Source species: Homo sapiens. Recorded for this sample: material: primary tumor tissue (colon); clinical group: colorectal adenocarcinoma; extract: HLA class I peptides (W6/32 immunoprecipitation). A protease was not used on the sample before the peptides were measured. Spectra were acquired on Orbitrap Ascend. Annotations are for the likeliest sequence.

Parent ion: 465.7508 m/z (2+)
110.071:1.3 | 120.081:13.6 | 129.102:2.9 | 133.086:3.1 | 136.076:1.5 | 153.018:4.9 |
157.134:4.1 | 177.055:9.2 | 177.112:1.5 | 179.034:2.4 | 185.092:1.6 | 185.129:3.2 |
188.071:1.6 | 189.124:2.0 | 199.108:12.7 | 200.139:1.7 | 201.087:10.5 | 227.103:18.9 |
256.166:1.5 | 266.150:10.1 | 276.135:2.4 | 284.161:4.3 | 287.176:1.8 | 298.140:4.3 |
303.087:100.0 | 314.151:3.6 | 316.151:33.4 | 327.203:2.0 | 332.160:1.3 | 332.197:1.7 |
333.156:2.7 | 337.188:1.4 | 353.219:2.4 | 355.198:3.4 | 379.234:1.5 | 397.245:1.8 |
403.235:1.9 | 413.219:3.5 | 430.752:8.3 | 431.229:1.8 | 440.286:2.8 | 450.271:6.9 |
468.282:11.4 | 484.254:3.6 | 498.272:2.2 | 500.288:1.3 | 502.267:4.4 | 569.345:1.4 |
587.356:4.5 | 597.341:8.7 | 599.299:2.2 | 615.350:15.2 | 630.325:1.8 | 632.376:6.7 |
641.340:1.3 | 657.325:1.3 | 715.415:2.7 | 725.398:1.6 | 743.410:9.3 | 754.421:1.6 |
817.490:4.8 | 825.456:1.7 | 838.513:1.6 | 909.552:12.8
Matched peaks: 316.151: y3, 615.350: b6, 120.081: imm. F, 201.087: y2-H2O, 266.150: PSV-H2O internal, 597.341: b6-H2O, 587.356: a6, 298.140: y3-H2O, 284.161: PSV internal, 157.134: a2, 314.151: FPS-H2O internal, 185.129: b2, 498.272: b5-H2O, 599.299: y6, 431.229: FPSV internal, 332.197: b3, 332.160: FPS internal
Match: IAFPSVPEA (90%)
Modifications: none
Molecular formula: C44H67N9O13
Mass error: +1.3 ppm
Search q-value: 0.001
From protein: Immunoglobulin superfamily member 6 (IGSF6, O95976)
Residues: 120-128
Protein's organism: Homo sapiens
Neutral mass: 929.487 Da
Order not shown by the fragments: I1-A2, P4-V6, P7-A9